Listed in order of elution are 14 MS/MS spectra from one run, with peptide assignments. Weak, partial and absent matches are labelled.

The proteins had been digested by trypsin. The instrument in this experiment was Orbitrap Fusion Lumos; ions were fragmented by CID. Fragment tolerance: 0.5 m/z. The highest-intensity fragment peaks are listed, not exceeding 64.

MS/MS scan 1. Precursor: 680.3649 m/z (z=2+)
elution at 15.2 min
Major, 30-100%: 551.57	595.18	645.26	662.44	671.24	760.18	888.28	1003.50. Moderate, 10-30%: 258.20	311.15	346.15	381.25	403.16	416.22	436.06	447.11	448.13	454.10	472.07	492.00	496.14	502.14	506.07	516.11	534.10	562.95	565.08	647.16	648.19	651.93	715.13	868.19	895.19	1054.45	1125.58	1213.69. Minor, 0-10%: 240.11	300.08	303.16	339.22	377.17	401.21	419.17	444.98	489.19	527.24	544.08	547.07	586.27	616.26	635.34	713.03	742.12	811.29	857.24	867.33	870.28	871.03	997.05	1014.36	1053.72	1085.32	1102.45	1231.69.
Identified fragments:
303.16  y2 +RK
416.22  y3 +L
544.08  y4 +Q
645.26  y5 +T
760.18  y6 +D
888.28  y7 +Q
1003.50  y8 +D
502.14  y8^2+
1102.45  y9 +V
551.57  y9^2+
595.18  y10^2+ +S
651.93  y11^2+ +L
258.20  b3 +GLS
472.07  b5 +VD
715.13  b7 +QD
527.24  y4-NH3
742.12  y6-H2O
870.28  y7-H2O
1085.32  y9-NH3
586.27  y10-H2O^2+
240.11  b3-H2O
339.22  b4-H2O
454.10  b5-H2O
671.24  prec-H2O^2+
Call: GLSVDQDTQLRK
P(correct): 99%
Calculated monoisotopic mass: 1358.7154 Da
Intensity explained: 49%

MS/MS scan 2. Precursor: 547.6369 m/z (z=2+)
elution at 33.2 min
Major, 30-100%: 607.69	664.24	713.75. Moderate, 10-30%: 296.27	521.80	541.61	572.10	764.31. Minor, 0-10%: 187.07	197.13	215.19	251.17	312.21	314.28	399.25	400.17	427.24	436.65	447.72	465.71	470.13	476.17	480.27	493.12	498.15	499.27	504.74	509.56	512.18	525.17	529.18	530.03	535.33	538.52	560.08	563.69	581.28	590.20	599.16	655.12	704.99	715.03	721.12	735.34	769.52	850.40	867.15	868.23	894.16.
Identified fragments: -
Call: no peptide assigned

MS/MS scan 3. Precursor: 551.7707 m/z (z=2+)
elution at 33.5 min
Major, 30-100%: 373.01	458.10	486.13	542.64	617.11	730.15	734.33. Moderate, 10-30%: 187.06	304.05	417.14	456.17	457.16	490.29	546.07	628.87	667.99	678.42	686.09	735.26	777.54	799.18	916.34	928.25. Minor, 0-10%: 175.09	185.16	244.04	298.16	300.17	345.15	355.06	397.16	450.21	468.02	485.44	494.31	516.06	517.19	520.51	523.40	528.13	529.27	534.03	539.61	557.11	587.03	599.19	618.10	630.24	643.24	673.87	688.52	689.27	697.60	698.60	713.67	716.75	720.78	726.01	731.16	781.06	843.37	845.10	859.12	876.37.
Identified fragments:
175.09  y1 +R
304.05  y2 +E
417.14  y3 +I
617.11  y5 +EA
730.15  y6 +L
244.04  b2 +NE
373.01  b3 +E
486.13  b4 +L
686.09  b6 +EA
799.18  b7 +I
928.25  b8 +E
599.19  y5-H2O
355.06  b3-H2O
468.02  b4-H2O
667.99  b6-H2O
542.64  prec-H2O^2+
618.10  y5 M+1
731.16  y6 M+1
Call: NEELEAIER
P(correct): 65%
Lower-ranked matches: NEELAEIER [20%]

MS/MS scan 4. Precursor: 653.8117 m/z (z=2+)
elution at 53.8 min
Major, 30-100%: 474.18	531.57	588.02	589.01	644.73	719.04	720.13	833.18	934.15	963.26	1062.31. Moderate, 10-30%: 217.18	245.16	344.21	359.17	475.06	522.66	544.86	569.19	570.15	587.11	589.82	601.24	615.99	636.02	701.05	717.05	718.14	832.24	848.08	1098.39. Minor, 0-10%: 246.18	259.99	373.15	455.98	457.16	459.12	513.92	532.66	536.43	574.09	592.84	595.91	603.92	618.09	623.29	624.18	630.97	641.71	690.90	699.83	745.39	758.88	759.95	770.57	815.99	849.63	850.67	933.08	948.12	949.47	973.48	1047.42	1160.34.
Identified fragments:
359.17  y3 +IAR
474.18  y4 +D
717.05  y6 +NE
848.08  y7 +M
963.26  y8 +D
1062.31  y9 +V
531.57  y9^2+
588.02  y10^2+ +I
245.16  b2 +MI
344.21  b3 +V
459.12  b4 +D
833.18  b7 +MNE
948.12  b8 +D
455.98  y4-H2O
522.66  y9-H2O^2+
644.73  prec-H2O^2+
475.06  y4 M+1
Call: MIVDMNEDIAR
P(correct): 90%
Calculated monoisotopic mass: 1305.6057 Da
Intensity explained: 46%

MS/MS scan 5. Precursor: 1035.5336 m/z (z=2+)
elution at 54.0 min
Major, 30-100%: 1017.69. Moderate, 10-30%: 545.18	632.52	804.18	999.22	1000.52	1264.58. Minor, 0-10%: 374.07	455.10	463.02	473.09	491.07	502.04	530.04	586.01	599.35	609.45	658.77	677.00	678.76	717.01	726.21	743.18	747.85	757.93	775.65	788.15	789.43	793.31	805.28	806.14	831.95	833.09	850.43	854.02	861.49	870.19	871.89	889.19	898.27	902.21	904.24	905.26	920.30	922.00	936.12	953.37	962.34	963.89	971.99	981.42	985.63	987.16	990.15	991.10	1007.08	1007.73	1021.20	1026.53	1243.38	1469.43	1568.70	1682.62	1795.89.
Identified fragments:
502.04  y4
1264.58  y12
632.52  y12^2+
804.18  y15^2+ +VED
463.02  b4
806.14  b7 +VED
1469.43  b14
1568.70  b15 +V
1682.62  b16 +N
1795.89  b17 +I
545.18  b5-NH3
788.15  b7-H2O
1026.53  prec-H2O^2+
Call: VTFDVEDGPRGPQAVNIQK
P(correct): 90%
Calculated monoisotopic mass: 2069.0542 Da
Intensity explained: 26%

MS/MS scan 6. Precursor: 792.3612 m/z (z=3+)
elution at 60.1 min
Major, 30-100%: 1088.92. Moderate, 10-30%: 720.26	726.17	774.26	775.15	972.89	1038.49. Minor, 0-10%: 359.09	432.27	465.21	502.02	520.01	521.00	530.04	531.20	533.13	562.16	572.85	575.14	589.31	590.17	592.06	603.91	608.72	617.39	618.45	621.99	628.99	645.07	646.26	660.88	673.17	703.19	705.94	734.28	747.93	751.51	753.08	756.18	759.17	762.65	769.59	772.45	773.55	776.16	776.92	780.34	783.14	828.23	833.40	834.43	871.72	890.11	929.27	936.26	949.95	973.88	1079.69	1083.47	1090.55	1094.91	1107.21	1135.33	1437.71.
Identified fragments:
432.27  y3 +REK
660.88  y11^2+
1038.49  y18^2+
1088.92  y19^2+ +T
720.26  b7
772.45  b14^2+
929.27  y16^2+ or y8
972.89  y17^2+ or b18^2+
Call: VVTMSDSDGYIYDPDGIDREK
P(correct): 98%
Calculated monoisotopic mass: 2374.0635 Da
Intensity explained: 46%

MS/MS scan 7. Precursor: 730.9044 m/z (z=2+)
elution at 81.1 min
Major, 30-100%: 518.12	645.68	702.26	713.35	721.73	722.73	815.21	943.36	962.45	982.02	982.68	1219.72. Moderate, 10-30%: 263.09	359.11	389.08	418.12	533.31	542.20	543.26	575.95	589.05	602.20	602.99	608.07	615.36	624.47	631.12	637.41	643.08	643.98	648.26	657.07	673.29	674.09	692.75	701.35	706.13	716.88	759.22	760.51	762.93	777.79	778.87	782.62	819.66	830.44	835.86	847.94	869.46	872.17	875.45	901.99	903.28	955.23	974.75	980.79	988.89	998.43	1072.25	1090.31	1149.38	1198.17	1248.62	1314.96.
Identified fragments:
389.08  y3 +IEK
518.12  y4 +E
631.12  y5 +I
702.26  y6 +A
815.21  y7 +L
962.45  y8 +F
1090.31  y9 +Q
1219.72  y10 +E
759.22  b6
830.44  b7 +A
943.36  b8 +I
721.73  prec-H2O^2+
Call: IQEQFLAIEIEK
P(correct): 99%
Calculated monoisotopic mass: 1459.7922 Da
Intensity explained: 35%

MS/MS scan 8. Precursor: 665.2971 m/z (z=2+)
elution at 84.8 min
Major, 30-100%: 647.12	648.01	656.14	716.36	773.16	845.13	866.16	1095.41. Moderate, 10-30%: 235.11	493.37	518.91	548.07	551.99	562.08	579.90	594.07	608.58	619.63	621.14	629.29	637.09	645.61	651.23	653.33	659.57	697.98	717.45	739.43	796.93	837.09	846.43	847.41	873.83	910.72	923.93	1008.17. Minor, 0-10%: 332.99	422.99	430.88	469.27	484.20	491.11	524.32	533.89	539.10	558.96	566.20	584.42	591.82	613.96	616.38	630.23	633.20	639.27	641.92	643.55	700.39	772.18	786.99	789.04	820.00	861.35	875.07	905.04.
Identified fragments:
469.27  y3 +FFR
697.98  y5 +ND
845.13  y6 +F
422.99  y6^2+
1095.41  y8 +SY
548.07  y8^2+
235.11  b2 +YA
1008.17  y7 or b8
656.14  prec-H2O^2+
Call: YASYFNDFFR
P(correct): 80%

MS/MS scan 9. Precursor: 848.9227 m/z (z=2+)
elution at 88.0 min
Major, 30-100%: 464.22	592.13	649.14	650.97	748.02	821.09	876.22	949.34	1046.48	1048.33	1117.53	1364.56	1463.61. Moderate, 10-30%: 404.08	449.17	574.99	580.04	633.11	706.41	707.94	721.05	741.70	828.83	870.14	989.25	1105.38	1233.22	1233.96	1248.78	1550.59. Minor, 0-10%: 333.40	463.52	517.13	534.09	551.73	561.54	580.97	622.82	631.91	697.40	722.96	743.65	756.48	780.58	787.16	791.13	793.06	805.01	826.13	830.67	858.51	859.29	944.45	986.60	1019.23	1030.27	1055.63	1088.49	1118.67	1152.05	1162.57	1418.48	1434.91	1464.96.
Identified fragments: -
Call: no reliable match

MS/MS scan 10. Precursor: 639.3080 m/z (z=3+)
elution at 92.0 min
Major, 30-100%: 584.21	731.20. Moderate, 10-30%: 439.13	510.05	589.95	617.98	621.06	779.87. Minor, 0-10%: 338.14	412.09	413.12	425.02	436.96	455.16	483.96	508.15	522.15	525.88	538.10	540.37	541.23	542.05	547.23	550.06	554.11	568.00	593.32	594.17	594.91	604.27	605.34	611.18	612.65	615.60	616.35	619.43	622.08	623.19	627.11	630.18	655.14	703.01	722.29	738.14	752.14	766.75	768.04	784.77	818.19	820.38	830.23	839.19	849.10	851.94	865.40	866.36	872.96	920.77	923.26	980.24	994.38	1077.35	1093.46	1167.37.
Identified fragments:
731.20  y7
779.87  y14^2+
593.32  b9^2+
616.35  y6-H2O
455.16  b3-H2O
584.21  y11^2+ or b9-H2O^2+
Call: EC(nem)DYISIHVPALDSTK
P(correct): 90%
Calculated monoisotopic mass: 1914.9033 Da
Intensity explained: 38%

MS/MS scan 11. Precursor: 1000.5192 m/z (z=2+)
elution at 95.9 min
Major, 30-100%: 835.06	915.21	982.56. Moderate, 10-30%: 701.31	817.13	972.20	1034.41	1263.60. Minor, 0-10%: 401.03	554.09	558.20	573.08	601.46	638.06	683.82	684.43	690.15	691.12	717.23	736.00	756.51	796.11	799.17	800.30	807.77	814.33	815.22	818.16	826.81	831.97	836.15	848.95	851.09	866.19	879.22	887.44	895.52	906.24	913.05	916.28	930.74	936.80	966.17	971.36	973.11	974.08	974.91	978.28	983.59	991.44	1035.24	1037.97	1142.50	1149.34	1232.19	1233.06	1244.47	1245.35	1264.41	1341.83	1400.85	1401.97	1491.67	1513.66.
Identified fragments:
1034.41  y10
1149.34  y11 +D
1263.60  y12 +N
1491.67  y14 +EV
915.21  y17^2+ +PLQ
638.06  b6
966.17  b9 +VND
1513.66  b14
991.44  prec-H2O^2+
1035.24  y10 M+1
1264.41  y12 M+1
Call: AVPLQEVNDPTFSDGLLGK
P(correct): 60%

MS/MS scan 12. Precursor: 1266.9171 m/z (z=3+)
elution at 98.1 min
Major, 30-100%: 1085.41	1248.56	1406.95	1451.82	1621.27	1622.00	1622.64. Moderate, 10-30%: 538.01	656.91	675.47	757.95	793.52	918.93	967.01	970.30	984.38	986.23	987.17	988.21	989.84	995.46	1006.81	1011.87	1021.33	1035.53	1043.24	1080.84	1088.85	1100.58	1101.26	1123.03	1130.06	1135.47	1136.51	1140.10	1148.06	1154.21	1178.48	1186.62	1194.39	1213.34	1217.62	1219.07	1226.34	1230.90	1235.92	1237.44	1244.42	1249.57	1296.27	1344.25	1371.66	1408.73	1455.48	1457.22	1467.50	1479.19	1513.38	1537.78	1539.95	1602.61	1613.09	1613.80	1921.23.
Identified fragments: -
Call: unidentified

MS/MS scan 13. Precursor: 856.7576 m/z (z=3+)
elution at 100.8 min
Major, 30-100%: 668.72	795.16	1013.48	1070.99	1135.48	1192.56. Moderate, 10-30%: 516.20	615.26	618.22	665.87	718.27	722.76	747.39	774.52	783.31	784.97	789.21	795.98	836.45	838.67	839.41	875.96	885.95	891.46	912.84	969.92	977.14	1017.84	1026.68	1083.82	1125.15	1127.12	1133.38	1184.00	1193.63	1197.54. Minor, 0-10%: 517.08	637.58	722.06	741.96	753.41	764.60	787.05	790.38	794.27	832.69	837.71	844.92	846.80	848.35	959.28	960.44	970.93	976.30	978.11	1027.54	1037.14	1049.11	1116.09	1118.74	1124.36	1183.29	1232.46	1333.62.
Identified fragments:
618.22  y11^2+
668.72  y12^2+ +T
718.27  y13^2+ +V
839.41  y15^2+ +EI
912.84  y16^2+ +F
969.92  y17^2+ +N
1013.48  y18^2+ +S
1070.99  y19^2+ +D
1135.48  y20^2+ +E
1192.56  y21^2+ +N
891.46  b8
1133.38  b10 +EI
1232.46  b11 +V
1333.62  b12 +T
1197.54  b22^2+
764.60  b14-H2O^2+
Call: AINEDSNFEIVTPDHEDALGILR
P(correct): 99%
Calculated monoisotopic mass: 2567.2504 Da
Intensity explained: 47%

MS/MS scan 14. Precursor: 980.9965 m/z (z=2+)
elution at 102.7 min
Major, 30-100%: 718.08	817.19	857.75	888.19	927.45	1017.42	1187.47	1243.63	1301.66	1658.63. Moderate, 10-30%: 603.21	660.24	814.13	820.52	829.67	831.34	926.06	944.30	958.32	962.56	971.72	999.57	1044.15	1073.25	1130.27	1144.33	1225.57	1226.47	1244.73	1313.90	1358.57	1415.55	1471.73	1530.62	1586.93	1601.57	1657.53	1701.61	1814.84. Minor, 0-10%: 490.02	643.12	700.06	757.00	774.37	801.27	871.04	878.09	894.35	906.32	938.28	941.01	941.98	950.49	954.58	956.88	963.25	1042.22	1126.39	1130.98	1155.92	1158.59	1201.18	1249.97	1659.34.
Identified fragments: -
Call: no reliable match